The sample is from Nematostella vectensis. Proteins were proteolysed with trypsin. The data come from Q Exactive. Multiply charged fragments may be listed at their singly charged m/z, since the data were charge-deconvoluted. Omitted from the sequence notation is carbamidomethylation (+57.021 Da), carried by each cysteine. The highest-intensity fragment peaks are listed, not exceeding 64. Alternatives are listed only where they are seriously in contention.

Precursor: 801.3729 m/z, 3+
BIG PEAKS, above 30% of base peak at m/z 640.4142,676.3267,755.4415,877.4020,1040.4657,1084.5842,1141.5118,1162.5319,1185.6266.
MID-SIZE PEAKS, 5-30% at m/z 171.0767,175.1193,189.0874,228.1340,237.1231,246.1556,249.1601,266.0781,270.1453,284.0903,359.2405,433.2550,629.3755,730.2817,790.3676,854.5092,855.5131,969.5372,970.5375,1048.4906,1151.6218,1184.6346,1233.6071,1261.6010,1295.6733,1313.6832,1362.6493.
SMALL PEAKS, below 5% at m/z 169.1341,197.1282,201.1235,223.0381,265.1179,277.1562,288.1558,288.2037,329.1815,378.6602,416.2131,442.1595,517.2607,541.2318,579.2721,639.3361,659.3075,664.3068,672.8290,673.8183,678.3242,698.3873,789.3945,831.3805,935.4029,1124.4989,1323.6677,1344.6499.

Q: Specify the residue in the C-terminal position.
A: Arginine, i.e. R.

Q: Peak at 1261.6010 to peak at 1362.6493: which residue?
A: They sit 101.0483 apart, and that matches threonine (T) (residue mass 101.0477).

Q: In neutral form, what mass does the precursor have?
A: 2401.097 Da, from (m/z − 1.00728) × 3.

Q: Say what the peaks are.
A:
- y1 +R, 175.1193
- y2 +L, 288.2037
- y4 +CM, 579.2721
- y5 +P, 676.3267
- y6 +N, 790.3676
- y7 +S, 877.4020
- y8 +Y, 1040.4657
- y9 +T, 1141.5118
- b2 +IY, 277.1562
- b3 +R, 433.2550
- b5 +PV, 629.3755
- b9, 1048.4906
- b10 +N, 1162.5319
- b11 +V, 1261.6010
- b12 +T, 1362.6493
- y5-NH3, 659.3075
- y9-NH3, 1124.4989
- b12-H2O, 1344.6499
- b12-H2O++, 672.8290
- a2, 249.1601
- a11, 1233.6071
- internal PV-CO, 169.1341
- internal PV, 197.1282
- internal VT, 201.1235
- internal TY-CO, 237.1231
- internal TY, 265.1179

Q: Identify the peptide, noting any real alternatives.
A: IYRPVCGSDNVTYSNPCMLR
Chance of being right: 99%
Alternative assignments: none in contention

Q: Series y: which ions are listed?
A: y1, y2, y4, y5, y6, y7, y8 and y9.

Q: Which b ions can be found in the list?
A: b2, b3, b5, b9, b10, b11 and b12.

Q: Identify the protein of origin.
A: Kazal-like domain-containing protein (NEMVEDRAFT_v1g205537, A7S1Y8), residues 137 to 156.